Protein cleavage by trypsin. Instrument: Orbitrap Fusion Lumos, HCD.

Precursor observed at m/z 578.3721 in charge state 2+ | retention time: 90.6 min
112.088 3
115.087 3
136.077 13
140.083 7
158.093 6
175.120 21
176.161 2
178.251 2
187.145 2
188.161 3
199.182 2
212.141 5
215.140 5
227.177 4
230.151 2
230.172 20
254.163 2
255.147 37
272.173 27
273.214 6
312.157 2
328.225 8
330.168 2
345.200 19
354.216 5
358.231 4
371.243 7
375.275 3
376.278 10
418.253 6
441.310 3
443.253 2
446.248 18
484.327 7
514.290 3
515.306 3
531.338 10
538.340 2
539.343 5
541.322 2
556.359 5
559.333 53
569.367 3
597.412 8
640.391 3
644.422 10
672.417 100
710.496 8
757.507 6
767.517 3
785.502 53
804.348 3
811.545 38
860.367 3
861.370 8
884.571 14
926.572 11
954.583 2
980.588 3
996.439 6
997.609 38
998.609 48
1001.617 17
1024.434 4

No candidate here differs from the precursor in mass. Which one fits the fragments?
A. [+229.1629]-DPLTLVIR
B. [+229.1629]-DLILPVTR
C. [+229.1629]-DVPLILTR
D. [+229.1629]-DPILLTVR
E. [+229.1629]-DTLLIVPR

Answer: E

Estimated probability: 99%
Annotation: 175.120 y1, 272.173 y2, 371.243 y3, 484.327 y4, 597.412 y5, 710.496 y6, 811.545 y7, 345.200 b1, 446.248 b2, 559.333 b3, 672.417 b4, 785.502 b5, 884.571 b6, 158.093 y1-17, 254.163 y2-18, 255.147 y2-17, 354.216 y3-17, 541.322 b3-18, 418.253 a2, 531.338 a3, 644.422 a4, 757.507 a5, 569.367 precursor-18^2, 187.145 internal-TL-28, 199.182 internal-LL-28, 215.140 internal-TL, 227.177 internal-LL, 328.225 internal-TLL, 441.310 internal-TLLI, 112.088 immonium R-17, 230.172 tag ion